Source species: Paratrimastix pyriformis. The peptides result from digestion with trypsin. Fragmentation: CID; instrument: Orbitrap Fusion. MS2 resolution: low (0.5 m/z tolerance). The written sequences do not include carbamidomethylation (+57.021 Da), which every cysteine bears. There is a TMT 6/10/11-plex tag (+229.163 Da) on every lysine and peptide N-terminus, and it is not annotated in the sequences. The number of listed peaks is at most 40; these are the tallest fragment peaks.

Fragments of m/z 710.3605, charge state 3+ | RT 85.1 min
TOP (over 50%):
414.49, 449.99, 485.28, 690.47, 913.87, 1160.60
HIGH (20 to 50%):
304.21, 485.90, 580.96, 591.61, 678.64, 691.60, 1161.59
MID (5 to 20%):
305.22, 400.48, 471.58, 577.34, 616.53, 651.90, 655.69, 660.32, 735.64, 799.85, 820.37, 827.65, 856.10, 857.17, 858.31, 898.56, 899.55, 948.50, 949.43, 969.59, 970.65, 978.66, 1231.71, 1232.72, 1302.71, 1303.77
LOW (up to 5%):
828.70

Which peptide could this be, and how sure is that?
LYALHAAPDQCGALDER
Estimated probability: 0.99
Not ruled out: n/a

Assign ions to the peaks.
304.21	y2+
660.32	y6+
820.37	y7+
948.50	y8+
1160.60	y10+
580.96	y10++
1231.71	y11+
616.53	y11++
1302.71	y12+
651.90	y12++
577.34	b3+
690.47	b4+
827.65	b5+
414.49	b5++
898.56	b6+
449.99	b6++
969.59	b7+
485.28	b7++
591.61	b9++
655.69	b10++
735.64	b11++
856.10	b14++
913.87	b15++
691.60	b4+ iso1
828.70	b5+ iso1
949.43	y8+ iso1
1161.59	y10+ iso1
1232.72	y11+ iso1

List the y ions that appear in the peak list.
y2, y6, y7, y8, y10, y11 and y12.

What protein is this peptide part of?
Uncharacterized protein (PAPYR_5637, A0ABQ8UMV8), residues 1152 to 1168.

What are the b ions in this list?
b3, b4, b5, b6, b7, b9, b10, b11, b14 and b15.